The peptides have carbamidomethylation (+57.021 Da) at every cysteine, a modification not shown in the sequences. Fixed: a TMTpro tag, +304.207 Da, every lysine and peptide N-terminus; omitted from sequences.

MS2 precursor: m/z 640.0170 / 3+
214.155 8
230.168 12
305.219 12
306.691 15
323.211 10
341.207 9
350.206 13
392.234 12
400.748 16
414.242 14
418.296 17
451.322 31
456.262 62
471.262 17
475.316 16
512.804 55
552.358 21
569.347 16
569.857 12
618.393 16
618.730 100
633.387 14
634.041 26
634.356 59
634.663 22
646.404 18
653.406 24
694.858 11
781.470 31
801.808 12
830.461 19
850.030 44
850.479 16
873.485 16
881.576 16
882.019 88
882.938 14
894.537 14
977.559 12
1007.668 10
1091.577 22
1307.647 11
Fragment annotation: 830.461 (y7+) | 1091.577 (y9+) | 475.316 (b2+) | 306.691 (b3++) | 350.206 (b4++) | 414.242 (b5++) | 471.262 (b6++) | 694.858 (b10++) | 341.207 (b4-H2O++)
Interpretation: GLHSQNFTQALLER
How sure: 98%
Mods: only the fixed ones
Monoisotopic mass: 1917.0393 Da
Explained intensity: 14%
Bonds covered: 7 of 13
Protein match: Ribosomal biogenesis protein LAS1L (LAS1L, Q9Y4W2)
Protein positions: 388-401
Species: Homo sapiens
Neutral mass: 1917.029 Da
Order not fixed by the main ion series: G1-L2, T8-A10, L11-R14

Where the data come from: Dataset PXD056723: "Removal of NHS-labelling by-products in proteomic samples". The study covers Homo sapiens and Bos taurus. Sample details: strain: Expi293; material: cell line tryptic peptides; treatment: Tris quench. The protein sample was treated with trypsin for digestion. Tandem mass spectra were obtained on Orbitrap Ascend by means of HCD fragmentation.